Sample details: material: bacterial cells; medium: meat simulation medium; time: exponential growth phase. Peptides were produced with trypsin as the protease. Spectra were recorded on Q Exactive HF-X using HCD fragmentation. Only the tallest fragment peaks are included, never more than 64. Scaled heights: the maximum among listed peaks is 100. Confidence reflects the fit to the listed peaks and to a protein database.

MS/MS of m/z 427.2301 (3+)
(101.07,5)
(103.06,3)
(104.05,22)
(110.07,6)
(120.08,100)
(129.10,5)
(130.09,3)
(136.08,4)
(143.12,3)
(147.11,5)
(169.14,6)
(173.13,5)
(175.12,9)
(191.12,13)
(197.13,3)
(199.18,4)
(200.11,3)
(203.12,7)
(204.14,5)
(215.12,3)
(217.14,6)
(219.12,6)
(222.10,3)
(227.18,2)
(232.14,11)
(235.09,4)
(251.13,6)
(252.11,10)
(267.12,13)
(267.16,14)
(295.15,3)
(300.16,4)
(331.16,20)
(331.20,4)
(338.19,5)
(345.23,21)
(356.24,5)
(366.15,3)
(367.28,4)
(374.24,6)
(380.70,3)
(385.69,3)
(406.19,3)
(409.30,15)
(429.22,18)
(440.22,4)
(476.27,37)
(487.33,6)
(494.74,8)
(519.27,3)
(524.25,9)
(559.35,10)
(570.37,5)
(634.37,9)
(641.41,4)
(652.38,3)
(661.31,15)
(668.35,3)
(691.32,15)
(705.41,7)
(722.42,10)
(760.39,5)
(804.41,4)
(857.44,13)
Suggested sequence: NHPGIDGIMIGR (high)
Mods: none
Molecular formula: C54H90N18O16S
Theoretical neutral mass: 1278.6503 Da
Backbone bonds with an ion: 8 of 11
Precursor neutral mass: 1278.668 Da
Residues whose order the peaks leave open: N1-H2, P3-G4, D6-G7
Peak labels:
y1 +R	175.12
y2 +G	232.14
y3 +I	345.23
y4 +M	476.27
b2 +NH	252.11
b4 +PG	406.19
b5 +I	519.27
b7 +DG	691.32
b8 +I	804.41
y2-NH3	215.12
b2-NH3	235.09
PGIDG internal	440.22
immonium M	104.05
immonium H	110.07
Probable co-eluting peptide: FAM[Oxidation]IGLGK [z=2] - y1 147.11, y2 204.14, b2 219.12, b3 366.15, y4 374.24, y5 487.33, y7 705.41